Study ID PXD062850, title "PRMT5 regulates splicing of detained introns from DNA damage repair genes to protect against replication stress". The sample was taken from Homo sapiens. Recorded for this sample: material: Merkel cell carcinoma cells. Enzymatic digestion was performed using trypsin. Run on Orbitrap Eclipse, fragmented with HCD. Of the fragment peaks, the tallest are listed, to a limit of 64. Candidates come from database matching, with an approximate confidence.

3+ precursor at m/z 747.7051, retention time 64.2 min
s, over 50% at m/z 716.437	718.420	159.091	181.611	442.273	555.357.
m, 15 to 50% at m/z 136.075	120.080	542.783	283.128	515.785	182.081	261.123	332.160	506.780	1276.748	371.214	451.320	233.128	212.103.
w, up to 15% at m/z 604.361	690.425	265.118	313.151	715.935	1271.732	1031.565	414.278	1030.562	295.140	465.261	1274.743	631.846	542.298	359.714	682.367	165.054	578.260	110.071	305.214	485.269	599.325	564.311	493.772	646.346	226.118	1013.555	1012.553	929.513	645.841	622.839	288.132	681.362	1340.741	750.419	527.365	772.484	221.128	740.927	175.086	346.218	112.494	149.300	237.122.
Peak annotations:
ion	m/z
immonium H	110.071
immonium F	120.080
immonium Y	136.075
immonium W	159.091
y1	182.081
int. PN	212.103
int. YP-CO	233.128
int. YP	261.123
y2-H2O	265.118
y2	283.128
int. WT	288.132
int. PNT-H2O	295.140
whole tag	305.214
int. PNT	313.151
int. PYA	332.160
b3(2+)	359.714
a1	414.278
b1	442.273
b5(2+)	465.261
b6-H2O(2+)	506.780
b6(2+)	515.785
a2	527.365
b2	555.357
b7(2+)	564.311
b8(2+)	645.841
b8(2+) iso1	646.346
b9(2+)	681.362
a3	690.425
b3	718.420
b5	929.513
b6-H2O	1012.553
b6-H2O iso1	1013.555
b6	1030.562
b6 iso1	1031.565
Best hit: (tmtpro)-HLYPNTPYAYTFWTY
Est. probability: 99%
Molecular formula: C105[13C]7H146N20[15N]2O27
Error: +1.4 ppm
Share of listed intensity explained: 60%
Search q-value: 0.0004
Organism: Homo sapiens
Neutral mass: 2240.093 Da
Cleavage: one end was not made by the enzyme